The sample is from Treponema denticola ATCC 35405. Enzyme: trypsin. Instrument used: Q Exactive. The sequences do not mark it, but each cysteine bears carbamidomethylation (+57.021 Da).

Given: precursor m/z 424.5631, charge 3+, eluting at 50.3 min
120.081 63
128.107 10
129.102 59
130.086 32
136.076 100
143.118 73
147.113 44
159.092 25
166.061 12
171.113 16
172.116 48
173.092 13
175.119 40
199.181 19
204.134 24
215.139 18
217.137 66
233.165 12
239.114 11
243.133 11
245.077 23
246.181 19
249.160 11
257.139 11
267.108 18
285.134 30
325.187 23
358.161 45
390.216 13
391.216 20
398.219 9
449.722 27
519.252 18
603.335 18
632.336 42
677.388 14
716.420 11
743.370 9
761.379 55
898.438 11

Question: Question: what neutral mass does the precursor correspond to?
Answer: 1270.667 Da = 3 × (m/z − 1.00728).

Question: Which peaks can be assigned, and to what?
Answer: 120.08 imm(F) | 175.12 y1 | 199.18 a2 | 398.22 int LFH | 449.72 y7 2+ | 519.25 y4 | 632.34 y5 | 743.37 y6-H2O | 761.38 y6 | 898.44 y7

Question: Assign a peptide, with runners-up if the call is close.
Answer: ILFHELTNER (prob. 99%)

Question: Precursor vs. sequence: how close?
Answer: The deviation from the calculated m/z of 424.5629 is +0.4 ppm.

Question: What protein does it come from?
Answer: Small ribosomal subunit Rsm22 (TDE_0081, Q73RK7), residues 100 to 109.

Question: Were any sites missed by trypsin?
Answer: No site was missed.

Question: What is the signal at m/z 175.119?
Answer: m/z 175.119 is assigned as y1, that is, the last residue (R), charge 1+.